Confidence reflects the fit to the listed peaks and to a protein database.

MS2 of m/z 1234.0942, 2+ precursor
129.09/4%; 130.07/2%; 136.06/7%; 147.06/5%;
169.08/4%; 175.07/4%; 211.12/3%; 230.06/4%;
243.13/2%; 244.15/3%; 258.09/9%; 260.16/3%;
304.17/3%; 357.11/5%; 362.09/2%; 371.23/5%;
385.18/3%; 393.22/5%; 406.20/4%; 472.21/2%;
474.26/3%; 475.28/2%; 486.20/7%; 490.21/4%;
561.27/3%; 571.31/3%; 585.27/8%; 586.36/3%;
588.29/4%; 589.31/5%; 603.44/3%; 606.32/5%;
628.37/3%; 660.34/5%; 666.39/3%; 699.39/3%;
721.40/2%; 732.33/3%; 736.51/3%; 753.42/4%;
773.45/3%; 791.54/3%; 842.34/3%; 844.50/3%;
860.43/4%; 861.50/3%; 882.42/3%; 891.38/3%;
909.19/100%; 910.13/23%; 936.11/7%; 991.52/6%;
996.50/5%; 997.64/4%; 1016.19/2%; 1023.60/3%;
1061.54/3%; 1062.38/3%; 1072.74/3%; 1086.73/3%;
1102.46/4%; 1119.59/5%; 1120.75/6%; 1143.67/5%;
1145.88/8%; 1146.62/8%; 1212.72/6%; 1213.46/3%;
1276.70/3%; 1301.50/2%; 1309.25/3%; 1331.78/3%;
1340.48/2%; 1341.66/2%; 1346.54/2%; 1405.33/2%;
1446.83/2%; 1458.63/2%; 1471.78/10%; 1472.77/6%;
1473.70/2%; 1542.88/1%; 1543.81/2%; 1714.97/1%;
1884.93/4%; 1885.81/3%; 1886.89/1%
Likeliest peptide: ASYANVFGDAPYTSSYLTSSPIR, 99%
Mods: none | Precursor error: +1.4 ppm | Bond coverage: 11 of 22 | Measured neutral mass: 2466.174 Da
Assigned peaks: 175.07 = y(1) +R | 385.18 = y(3) +PI | 472.21 = y(4) +S | 660.34 = y(6) +TS | 773.45 = y(7) +L | 1023.60 = y(9) +SY | 1471.78 = y(13) | 1542.88 = y(14) +A | 393.22 = b(4) | 606.32 = b(6) +NV | 753.42 = b(7) +F | 996.50 = b(10) +GDA | 1145.88 = y(21)-H2O++ | 304.17 = b(3)-H2O | 490.21 = b(5)-NH3 | 588.29 = b(6)-H2O | 589.31 = b(6)-NH3 | 136.06 = imm Y | 1472.77 = y(13) M+1 | 1543.81 = y(14) M+1

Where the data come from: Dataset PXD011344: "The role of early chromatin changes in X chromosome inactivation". Derived from Mus musculus. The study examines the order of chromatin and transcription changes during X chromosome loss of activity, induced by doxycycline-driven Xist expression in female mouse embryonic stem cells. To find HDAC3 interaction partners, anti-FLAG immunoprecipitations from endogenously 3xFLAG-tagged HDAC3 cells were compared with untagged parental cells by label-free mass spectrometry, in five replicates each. Recorded for this sample: strain: TX1072 female embryonic stem cell line or derived clone; material: embryonic stem cell nuclear extract; extract: anti-FLAG immunoprecipitation, on-bead digest. Cleavage enzyme: trypsin. Precursors were fragmented using HCD; instrument: Orbitrap Fusion. The fragment scans are low resolution (about ±0.5 m/z).